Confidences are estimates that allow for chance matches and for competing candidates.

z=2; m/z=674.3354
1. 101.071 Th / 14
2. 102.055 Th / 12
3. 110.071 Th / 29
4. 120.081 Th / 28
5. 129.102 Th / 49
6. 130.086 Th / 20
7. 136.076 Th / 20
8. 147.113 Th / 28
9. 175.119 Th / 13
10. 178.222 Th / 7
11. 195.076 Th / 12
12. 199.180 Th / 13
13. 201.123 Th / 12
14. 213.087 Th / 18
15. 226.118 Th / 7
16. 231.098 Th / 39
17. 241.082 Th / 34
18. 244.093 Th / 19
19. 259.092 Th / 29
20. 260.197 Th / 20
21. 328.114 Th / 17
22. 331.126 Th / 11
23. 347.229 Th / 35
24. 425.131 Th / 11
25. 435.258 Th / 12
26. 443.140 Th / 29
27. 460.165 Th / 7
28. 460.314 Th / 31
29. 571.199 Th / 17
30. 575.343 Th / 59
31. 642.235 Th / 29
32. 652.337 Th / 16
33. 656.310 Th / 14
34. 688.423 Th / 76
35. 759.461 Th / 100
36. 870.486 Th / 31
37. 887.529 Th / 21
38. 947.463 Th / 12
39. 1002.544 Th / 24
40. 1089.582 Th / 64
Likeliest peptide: EESDQALDLSLK
Confidence: 99%
Mods: none
Calculated monoisotopic mass: 1346.6565 Da
Mass error: -0.2 ppm
Cleavages seen: 10 of 11
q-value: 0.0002
Neutral mass: 1346.656 Da
Specificity: one end was not made by the enzyme
Residues whose order the peaks leave open: none
Interpreted peaks:
- y1, 147.113
- y2, 260.197
- y3, 347.229
- y4, 460.314
- y5, 575.343
- y6, 688.423
- y7, 759.461
- y8, 887.529
- y9, 1002.544
- y10, 1089.582
- b2, 259.092
- y1-H2O, 129.102
- y1-NH3, 130.086
- y8-NH3, 870.486
- y8-H2O(2+), 435.258
- b2-H2O, 241.082
- b3-H2O, 328.114
- b4-H2O, 443.140
- b5-H2O, 571.199
- b6-H2O, 642.235
- a1, 102.055
- a2, 231.098
- int LS, 201.123
- int DQ, 244.093
- int SDQ, 331.126
- int ESDQ, 460.165
- immonium Q, 101.071

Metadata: Sample details: run type: standard; material: synthetic tryptic peptide pool. Fragmentation was carried out by HCD, with Orbitrap Fusion ETD as the instrument. Material: synthetic peptides.